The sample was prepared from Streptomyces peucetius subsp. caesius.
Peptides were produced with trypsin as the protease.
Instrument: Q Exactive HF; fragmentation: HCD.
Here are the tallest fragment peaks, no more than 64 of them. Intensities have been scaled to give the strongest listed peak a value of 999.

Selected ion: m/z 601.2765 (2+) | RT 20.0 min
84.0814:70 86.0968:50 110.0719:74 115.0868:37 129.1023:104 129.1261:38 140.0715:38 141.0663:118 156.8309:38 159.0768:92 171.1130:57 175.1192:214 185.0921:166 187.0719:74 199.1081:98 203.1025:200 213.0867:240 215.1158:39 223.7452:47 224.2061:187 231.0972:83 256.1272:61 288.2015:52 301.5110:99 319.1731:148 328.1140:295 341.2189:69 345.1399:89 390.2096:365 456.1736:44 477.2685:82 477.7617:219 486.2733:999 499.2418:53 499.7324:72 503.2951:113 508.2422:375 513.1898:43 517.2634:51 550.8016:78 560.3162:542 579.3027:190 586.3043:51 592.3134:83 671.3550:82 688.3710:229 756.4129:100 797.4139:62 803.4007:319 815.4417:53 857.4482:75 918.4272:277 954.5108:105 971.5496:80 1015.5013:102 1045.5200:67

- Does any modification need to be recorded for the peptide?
  Nope.

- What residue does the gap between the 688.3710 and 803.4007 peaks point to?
  With a residue mass of 115.0269, aspartate (D) matches the gap of 115.0297.

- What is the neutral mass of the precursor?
  Taking the proton mass 1.00728 off the m/z and then multiplying by 2 gives 1200.538 Da.

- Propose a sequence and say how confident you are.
  ADPDDQGIASGR (0.99)

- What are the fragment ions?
    175.1192 y1+
  319.1731 y3+
  390.2096 y4+
  503.2951 y5+
  560.3162 y6+
  688.3710 y7+
  803.4007 y8+
  918.4272 y9+
  508.2422 y10++
  187.0719 b2+
  215.1158 y2-NH3+
  499.2418 y10-H2O++
  499.7324 y10-NH3++
  159.0768 a2+
  256.1272 a3+
  171.1130 internal GI
  185.0921 internal DP-CO
  213.0867 internal DP
  328.1140 internal DPD
  456.1736 internal PDDQ
  86.0968 imm(L/I)

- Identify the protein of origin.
  Sugar-binding domain-containing protein (OGH68_05990, A0ABY6IHC4), residues 323 to 334.

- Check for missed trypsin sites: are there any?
  The peptide contains none.

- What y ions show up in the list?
  y1, y3, y4, y5, y6, y7, y8, y9 and y10.